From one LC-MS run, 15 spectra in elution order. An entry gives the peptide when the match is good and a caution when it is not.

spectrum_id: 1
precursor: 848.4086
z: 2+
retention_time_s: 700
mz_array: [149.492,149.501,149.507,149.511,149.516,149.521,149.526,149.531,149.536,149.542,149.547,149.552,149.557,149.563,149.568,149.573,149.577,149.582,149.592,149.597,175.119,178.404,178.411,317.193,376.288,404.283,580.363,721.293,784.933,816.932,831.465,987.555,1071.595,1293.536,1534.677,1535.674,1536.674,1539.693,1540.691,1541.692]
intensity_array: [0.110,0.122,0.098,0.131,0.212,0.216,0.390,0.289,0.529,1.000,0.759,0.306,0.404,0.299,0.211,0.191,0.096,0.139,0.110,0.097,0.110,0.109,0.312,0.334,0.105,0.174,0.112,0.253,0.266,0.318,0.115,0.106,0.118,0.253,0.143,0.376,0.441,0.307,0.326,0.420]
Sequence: (+304.21)-VATFHDC(+57.02)EDAAR - 90%
Fragment ions: 175.119 y1, 317.193 y3, 721.293 y6, 404.283 b1, 376.288 a1

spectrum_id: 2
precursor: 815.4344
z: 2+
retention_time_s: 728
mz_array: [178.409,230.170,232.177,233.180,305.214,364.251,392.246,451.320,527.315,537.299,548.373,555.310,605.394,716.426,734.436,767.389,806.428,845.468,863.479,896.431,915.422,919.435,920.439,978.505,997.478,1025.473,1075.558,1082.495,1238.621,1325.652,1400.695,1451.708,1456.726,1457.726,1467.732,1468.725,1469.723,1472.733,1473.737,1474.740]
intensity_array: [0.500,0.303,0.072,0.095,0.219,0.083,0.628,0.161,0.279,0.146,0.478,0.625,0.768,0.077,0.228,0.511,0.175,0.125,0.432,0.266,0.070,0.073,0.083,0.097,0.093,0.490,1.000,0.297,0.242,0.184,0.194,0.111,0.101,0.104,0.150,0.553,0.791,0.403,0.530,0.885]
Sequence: (+304.21)-SYPDEEGPK(+304.21) - 99%
Fragment ions: 451.320 y1, 548.373 y2, 605.394 y3, 734.436 y4, 863.479 y5, 978.505 y6, 1075.558 y7, 1238.621 y8, 392.246 b1, 555.310 b2, 767.389 b4, 896.431 b5, 1025.473 b6, 1082.495 b7, 716.426 y4-H2O, 845.468 y5-H2O, 537.299 b2-H2O, 364.251 a1, 527.315 a2, 997.478 a6, 806.428 p-H2O++, 305.214 cleaved tag

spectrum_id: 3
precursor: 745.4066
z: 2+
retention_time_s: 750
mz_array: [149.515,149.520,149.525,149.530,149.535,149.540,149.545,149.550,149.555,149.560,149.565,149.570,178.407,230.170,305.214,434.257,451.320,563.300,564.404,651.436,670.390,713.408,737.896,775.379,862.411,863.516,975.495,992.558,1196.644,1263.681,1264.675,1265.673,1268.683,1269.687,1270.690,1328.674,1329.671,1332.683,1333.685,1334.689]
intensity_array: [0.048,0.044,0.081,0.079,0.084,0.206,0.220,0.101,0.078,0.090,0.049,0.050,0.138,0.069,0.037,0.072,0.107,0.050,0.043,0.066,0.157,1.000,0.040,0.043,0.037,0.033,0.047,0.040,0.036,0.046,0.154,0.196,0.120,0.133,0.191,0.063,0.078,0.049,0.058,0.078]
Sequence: (+304.21)-EEM(+15.99)ESLK(+304.21) - 90%
Fragment ions: 451.320 y1, 564.404 y2, 651.436 y3, 434.257 b1, 563.300 b2, 863.516 y5-CH4SO, 992.558 y6-CH4SO, 775.379 b4-CH4SO, 862.411 b5-CH4SO, 975.495 b6-CH4SO, 713.408 p-CH4SO++, 305.214 cleaved tag

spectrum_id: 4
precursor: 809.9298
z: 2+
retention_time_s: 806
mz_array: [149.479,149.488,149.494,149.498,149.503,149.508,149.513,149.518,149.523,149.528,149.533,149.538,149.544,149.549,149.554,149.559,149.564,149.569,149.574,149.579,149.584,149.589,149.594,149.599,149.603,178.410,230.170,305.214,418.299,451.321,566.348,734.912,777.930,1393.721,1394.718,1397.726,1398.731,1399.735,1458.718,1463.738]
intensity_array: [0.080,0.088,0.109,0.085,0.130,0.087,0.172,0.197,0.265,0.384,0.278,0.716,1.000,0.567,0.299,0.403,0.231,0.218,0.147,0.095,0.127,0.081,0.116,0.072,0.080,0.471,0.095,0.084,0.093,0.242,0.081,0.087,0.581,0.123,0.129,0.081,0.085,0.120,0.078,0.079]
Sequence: (+304.21)-IEM(+15.99)EETDK(+304.21) - 90%
Fragment ions: 451.321 y1, 566.348 y2, 418.299 b1, 777.930 p-CH4SO++, 305.214 cleaved tag

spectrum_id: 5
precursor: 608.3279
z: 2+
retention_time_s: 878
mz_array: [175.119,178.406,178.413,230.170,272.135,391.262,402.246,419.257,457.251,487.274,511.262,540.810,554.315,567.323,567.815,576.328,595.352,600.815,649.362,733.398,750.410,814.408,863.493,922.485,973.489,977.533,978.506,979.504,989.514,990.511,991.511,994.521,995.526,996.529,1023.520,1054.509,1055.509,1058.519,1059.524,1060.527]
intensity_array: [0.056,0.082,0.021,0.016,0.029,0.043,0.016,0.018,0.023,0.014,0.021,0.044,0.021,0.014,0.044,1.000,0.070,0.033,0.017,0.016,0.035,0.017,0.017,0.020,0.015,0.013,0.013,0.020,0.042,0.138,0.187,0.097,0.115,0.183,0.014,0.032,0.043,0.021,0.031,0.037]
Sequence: (+304.21)-NM(+15.99)FTINR - 90%
Fragment ions: 175.119 y1, 402.246 y3, 419.257 b1, 814.408 b4, 272.135 y2-NH3, 733.398 y6-CH4SO, 649.362 b3-CH4SO, 750.410 b4-CH4SO, 863.493 b5-CH4SO, 977.533 b6-CH4SO, 1023.520 b6-H2O, 391.262 a1, 576.328 p-CH4SO++

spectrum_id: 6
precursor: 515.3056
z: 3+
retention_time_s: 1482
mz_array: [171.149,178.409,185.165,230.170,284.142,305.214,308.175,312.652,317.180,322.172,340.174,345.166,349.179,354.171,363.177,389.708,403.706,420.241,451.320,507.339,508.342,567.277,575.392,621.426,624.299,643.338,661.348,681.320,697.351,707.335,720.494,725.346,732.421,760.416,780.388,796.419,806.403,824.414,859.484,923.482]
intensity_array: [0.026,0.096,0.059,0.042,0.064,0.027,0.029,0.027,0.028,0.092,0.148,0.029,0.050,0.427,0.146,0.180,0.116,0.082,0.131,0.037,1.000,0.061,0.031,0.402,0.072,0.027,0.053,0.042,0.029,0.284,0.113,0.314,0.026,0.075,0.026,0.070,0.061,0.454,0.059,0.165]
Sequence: (+304.21)-DM(+15.99)GTVVLGK(+304.21) - 99%
Fragment ions: 451.320 y1, 508.342 y2, 621.426 y3, 720.494 y4, 420.241 b1, 567.277 b2, 624.299 b3, 725.346 b4, 824.414 b5, 923.482 b6, 661.348 b4-CH4SO, 707.335 b4-H2O, 760.416 b5-CH4SO, 806.403 b5-H2O, 859.484 b6-CH4SO, 697.351 a4, 796.419 a5, 305.214 cleaved tag

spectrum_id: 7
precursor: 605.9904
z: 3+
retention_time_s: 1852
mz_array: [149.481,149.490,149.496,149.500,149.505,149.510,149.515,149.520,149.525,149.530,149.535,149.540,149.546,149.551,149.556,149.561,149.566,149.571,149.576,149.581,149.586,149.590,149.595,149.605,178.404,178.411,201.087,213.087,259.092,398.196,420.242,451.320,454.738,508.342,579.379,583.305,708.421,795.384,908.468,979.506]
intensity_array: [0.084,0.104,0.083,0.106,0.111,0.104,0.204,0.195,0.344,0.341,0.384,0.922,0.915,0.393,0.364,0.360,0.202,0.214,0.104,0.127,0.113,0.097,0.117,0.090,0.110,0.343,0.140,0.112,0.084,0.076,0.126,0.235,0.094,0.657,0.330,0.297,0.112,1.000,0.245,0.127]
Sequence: (+304.21)-DYPDLAEEAGK(+304.21) - 99%
Fragment ions: 451.320 y1, 508.342 y2, 579.379 y3, 708.421 y4, 420.242 b1, 583.305 b2, 795.384 b4, 908.468 b5, 979.506 b6

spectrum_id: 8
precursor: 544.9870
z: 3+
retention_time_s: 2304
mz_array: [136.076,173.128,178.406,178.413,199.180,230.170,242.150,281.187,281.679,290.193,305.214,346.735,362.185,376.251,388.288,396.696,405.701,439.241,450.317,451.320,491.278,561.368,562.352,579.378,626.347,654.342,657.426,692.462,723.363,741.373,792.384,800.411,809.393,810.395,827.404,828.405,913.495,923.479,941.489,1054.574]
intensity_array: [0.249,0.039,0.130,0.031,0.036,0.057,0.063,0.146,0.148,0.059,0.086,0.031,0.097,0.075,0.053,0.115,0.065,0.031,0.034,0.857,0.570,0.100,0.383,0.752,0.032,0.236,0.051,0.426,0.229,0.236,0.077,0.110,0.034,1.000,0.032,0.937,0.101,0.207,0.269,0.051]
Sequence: (+304.21)-ADYSSILQK(+304.21) - 99%
Fragment ions: 451.320 y1, 579.378 y2, 290.193 y2++, 692.462 y3, 346.735 y3++, 376.251 b1, 491.278 b2, 654.342 b3, 741.373 b4, 828.405 b5, 941.489 b6, 1054.574 b7, 561.368 y2-H2O, 562.352 y2-NH3, 281.679 y2-NH3++, 723.363 b4-H2O, 810.395 b5-H2O, 923.479 b6-H2O, 626.347 a3, 800.411 a5, 913.495 a6, 242.150 LQ internal, 136.076 immonium Y, 305.214 cleaved tag

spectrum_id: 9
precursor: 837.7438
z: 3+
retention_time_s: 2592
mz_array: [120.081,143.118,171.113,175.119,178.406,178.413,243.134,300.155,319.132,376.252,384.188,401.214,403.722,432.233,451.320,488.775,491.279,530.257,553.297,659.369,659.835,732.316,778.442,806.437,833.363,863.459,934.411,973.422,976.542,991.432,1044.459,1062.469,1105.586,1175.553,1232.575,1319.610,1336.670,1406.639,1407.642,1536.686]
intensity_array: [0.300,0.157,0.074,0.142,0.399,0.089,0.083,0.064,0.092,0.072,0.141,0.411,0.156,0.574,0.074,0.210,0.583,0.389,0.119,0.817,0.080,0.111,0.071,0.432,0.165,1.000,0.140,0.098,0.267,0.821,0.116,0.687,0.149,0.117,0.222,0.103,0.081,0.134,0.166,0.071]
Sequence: (+304.21)-ADPAFGLESSGIAGTTSDEPER - 99%
Fragment ions: 175.119 y1, 401.214 y3, 530.257 y4, 732.316 y6, 833.363 y7, 934.411 y8, 991.432 y9, 1062.469 y10, 1175.553 y11, 1232.575 y12, 1319.610 y13, 1406.639 y14, 376.252 b1, 491.279 b2, 659.369 b4, 806.437 b5, 863.459 b6, 976.542 b7, 1105.586 b8, 1336.670 b11, 384.188 y3-NH3, 973.422 y9-H2O, 1044.459 y10-H2O, 778.442 a5, 143.118 GL-CO internal, 171.113 GL internal, 243.134 LE internal, 300.155 GLE internal, 120.081 immonium F, 1407.642 y14 13C

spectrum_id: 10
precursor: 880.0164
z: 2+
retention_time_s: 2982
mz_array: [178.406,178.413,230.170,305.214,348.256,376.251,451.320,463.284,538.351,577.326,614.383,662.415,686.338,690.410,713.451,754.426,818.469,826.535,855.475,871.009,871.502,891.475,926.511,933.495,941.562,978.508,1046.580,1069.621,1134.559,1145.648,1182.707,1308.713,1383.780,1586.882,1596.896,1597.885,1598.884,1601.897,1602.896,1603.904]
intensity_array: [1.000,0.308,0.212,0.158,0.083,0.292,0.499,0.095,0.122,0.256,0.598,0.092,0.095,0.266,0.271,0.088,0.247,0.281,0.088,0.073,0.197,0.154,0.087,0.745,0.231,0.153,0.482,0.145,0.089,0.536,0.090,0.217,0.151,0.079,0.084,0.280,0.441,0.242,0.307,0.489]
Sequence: (+304.21)-ASNLQDLVYK(+304.21) - 99%
Fragment ions: 451.320 y1, 614.383 y2, 713.451 y3, 826.535 y4, 941.562 y5, 1069.621 y6, 1182.707 y7, 1383.780 y9, 376.251 b1, 463.284 b2, 577.326 b3, 690.410 b4, 818.469 b5, 933.495 b6, 1046.580 b7, 1145.648 b8, 1308.713 b9, 348.256 a1, 662.415 a4, 871.009 p-H2O++, 871.502 p-NH3++, 305.214 cleaved tag

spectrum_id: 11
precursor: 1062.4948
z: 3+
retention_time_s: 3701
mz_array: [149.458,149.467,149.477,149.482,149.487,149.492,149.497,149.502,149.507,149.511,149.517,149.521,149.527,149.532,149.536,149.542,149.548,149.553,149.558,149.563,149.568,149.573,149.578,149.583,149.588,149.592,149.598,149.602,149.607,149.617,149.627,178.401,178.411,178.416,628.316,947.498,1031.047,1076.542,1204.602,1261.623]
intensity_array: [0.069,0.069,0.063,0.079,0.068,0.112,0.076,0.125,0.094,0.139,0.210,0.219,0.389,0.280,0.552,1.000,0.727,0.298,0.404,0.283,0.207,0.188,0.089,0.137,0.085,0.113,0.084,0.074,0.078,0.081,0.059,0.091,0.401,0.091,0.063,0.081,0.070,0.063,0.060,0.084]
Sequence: (+304.21)-VGEELDEQGIM(+15.99)LDAFAQEM(+15.99)DHTQSR - 60%
Fragment ions: 628.316 y5, 947.498 b6, 1076.542 b7, 1204.602 b8, 1261.623 b9

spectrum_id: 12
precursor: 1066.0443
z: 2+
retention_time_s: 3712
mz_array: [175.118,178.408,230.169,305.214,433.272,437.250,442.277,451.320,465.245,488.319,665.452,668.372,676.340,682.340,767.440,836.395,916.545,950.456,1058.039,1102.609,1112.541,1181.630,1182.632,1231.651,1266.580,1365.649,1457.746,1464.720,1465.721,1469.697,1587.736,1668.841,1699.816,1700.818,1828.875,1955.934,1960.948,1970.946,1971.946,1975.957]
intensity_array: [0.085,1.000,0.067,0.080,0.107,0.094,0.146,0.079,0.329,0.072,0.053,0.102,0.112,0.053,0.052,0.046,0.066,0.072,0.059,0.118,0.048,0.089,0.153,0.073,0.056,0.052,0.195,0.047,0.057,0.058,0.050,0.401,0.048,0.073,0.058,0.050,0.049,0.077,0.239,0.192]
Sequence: (+304.21)-QLC(+57.02)EDWEVVPEPVAR - 90%
Fragment ions: 175.118 y1, 442.277 y4, 668.372 y6, 767.440 y7, 1181.630 y10, 433.272 b1, 950.456 b5, 305.214 cleaved tag

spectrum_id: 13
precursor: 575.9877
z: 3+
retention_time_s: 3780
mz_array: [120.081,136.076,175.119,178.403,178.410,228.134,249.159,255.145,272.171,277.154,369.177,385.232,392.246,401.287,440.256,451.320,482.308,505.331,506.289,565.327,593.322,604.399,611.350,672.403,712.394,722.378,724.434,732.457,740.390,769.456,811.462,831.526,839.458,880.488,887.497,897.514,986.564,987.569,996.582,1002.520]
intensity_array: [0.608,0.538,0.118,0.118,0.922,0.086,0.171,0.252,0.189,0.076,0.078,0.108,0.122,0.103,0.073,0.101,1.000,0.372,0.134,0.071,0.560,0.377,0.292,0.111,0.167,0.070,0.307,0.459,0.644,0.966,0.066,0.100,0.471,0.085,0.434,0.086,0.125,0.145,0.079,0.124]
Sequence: (+304.21)-SNSFVYLEPLPR - 99%
Fragment ions: 175.119 y1, 272.171 y2, 482.308 y4, 611.350 y5, 724.434 y6, 887.497 y7, 986.564 y8, 392.246 b1, 506.289 b2, 593.322 b3, 740.390 b4, 839.458 b5, 1002.520 b6, 255.145 y2-NH3, 722.378 b4-H2O, 565.327 a3, 712.394 a4, 811.462 a5, 249.159 YL-CO internal, 277.154 YL internal, 120.081 immonium F, 136.076 immonium Y, 987.569 y8 13C

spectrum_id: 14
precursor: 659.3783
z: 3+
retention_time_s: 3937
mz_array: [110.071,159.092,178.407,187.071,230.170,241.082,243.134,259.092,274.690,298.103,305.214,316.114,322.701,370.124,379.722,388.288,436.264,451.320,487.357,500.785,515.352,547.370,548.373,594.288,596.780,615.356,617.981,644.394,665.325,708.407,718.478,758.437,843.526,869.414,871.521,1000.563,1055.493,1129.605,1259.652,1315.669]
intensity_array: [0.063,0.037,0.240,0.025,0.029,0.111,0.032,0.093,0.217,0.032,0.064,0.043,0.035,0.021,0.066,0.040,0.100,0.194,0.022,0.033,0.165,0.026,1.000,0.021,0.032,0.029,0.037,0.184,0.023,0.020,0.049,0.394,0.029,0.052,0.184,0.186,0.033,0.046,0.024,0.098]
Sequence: (+304.21)-PLENLEEEGLPK(+304.21) - 99%
Fragment ions: 451.320 y1, 548.373 y2, 274.690 y2++, 718.478 y4, 515.352 b2, 644.394 b3, 758.437 b4, 871.521 b5, 1000.563 b6, 1129.605 b7, 1315.669 b9, 487.357 a2, 843.526 a5, 187.071 EG internal, 241.082 EE-H2O internal, 243.134 LE internal, 259.092 EE internal, 298.103 EEG-H2O internal, 316.114 EEG internal, 305.214 cleaved tag

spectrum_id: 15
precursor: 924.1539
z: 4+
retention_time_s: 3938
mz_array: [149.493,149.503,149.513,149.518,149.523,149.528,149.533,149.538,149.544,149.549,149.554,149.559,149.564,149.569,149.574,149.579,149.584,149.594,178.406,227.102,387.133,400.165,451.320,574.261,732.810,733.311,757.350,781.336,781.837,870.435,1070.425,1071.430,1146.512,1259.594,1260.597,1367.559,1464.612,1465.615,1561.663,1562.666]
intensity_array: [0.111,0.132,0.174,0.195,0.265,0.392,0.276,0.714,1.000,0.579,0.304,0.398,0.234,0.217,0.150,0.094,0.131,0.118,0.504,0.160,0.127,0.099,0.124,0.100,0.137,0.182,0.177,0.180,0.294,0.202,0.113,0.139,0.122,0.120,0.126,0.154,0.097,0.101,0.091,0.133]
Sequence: (+304.21)-C(+57.02)EYLM(+15.99)ELM(+15.99)TPAAC(+57.02)PEPPPEAPTEDDHDEL - 90%
Fragment ions: 1070.425 y9, 1367.559 y12, 1464.612 y13, 732.810 y13++, 1561.663 y14, 781.336 y14++, 757.350 b3, 870.435 b4, 1146.512 b6, 1259.594 b7, 733.311 y13++ 13C, 781.837 y14++ 13C, 1071.430 y9 13C, 1260.597 b7 13C, 1465.615 y13 13C, 1562.666 y14 13C

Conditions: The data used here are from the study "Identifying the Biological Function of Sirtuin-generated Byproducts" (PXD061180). The sample analysed here came from Homo sapiens. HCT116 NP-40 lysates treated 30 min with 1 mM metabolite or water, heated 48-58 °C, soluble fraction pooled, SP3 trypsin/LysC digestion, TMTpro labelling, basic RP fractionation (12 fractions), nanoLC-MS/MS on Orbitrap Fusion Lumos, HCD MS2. Experimental condition: strain: HCT116; material: cell lysate; extract: soluble fraction after 48-58 °C heat gradient; multiplexed treatments: water control, O-acetyl-ADP-ribose, ADP-ribose, nicotinamide, NAD, AMP (1 mM each). Cleavage enzyme: trypsin. Fragment spectra were generated by HCD and measured on Orbitrap Fusion Lumos.